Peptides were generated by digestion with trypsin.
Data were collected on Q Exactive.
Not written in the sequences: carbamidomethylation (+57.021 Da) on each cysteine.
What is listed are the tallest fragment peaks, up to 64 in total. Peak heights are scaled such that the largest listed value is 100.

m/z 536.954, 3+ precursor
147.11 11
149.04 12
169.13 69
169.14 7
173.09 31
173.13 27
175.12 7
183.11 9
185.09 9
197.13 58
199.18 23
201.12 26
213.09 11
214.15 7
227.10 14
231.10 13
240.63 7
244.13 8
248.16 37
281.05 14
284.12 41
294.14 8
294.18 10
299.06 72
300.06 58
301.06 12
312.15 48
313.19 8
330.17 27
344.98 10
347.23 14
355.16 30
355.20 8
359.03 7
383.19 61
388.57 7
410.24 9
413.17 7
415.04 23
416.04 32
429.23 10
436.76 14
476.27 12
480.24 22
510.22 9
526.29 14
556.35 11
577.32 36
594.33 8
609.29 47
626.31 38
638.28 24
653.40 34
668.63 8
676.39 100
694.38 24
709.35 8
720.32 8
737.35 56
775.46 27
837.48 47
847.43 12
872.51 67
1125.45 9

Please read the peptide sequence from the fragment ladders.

Precursor m/z = 536.954, charge = 3+, neutral mass = 1607.840 Da.

Take water plus a proton (19.018) as the start and read the y series from the C-terminus:
y1 147.11: +128.09 = K
y2 248.16: +101.05 = T
y3 347.23: +99.07 = V
y4 476.27: +129.04 = E
y5 577.32: +101.05 = T
y6 676.39: +99.07 = V
y7 775.46: +99.07 = V
y8 872.51: +97.05 = P
End of the y ladder to MH+: 736.34 = a stretch of undetermined residues

b series, read from the N-terminus, beginning at a proton (1.007):
b2 197.13: +196.12 = possibly P + V (order not shown)
b3 312.15: +115.02 = D
b4 383.19: +71.04 = A
b5 480.24: +97.05 = P
b6 609.29: +129.05 = E
b7 737.35: +128.06 = Q

Partial sequence: (196.12 Da)DAPEQPVVTEVTK.

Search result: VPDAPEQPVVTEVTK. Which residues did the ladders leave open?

VP weighs 196.121, for the gap of 196.12.
Its calculated mass is 1607.841 Da, and the precursor gives 1607.840.

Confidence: firm
Peak annotations:
676.39 → y6
169.13 → a2
872.51 → y8
383.19 → b4
197.13 → b2
737.35 → b7
312.15 → b3
609.29 → b6
284.12 → internal-PDA
248.16 → y2
577.32 → y5
355.16 → internal-PEQ
775.46 → y7
330.17 → internal-VTE
173.13 → internal-VT-CO
201.12 → internal-VT
638.28 → internal-PDAPEQ
480.24 → b5
436.76 → y8^2
347.23 → y3
227.10 → internal-PE
526.29 → internal-PVVTE
231.10 → internal-TE
476.27 → y4
147.11 → y1
213.09 → internal-PD
429.23 → internal-VVTE
185.09 → internal-PD-CO
510.22 → internal-PDAPE
183.11 → internal-VT-H2O
720.32 → b7-NH3
709.35 → a7
355.20 → a4
294.14 → b3-H2O
Likely interfering peptide: AEDPVFLPSPPSKPK, 3+, precursor 536.96. Ions: b4 413.17, y5 556.35, y6 653.40, y8 837.48